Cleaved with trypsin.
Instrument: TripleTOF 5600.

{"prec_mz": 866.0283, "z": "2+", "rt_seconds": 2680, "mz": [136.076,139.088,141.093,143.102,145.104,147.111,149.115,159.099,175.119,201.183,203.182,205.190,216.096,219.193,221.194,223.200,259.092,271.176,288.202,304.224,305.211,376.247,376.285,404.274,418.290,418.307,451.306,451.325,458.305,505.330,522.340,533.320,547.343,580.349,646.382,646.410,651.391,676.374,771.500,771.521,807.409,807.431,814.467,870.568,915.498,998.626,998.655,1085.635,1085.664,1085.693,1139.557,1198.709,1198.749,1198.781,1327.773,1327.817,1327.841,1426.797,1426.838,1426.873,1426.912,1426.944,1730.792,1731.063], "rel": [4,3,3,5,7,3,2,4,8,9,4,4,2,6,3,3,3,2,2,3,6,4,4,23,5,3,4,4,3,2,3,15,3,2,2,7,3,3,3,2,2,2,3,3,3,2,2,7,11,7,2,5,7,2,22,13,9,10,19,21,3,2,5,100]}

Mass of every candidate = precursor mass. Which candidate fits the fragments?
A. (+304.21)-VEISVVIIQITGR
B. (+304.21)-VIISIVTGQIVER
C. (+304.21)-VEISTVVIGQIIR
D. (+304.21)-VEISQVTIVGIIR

D
Matches (b and y ions) = 8 for A, 3 for B, 9 for C and 12 for D.

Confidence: 0.99
Annotated peaks: y1 (175.119), y2 (288.202), y4 (458.305), y7 (771.500), y8 (870.568), y9 (998.626), y10 (1085.664), y11 (1198.749), y12 (1327.773), b1 (404.274), b2 (533.320), b3 (646.410), y2-NH3 (271.176), b11-NH3 (1426.838), a1 (376.285), a2 (505.330), prec (1731.063), tag ion (305.211)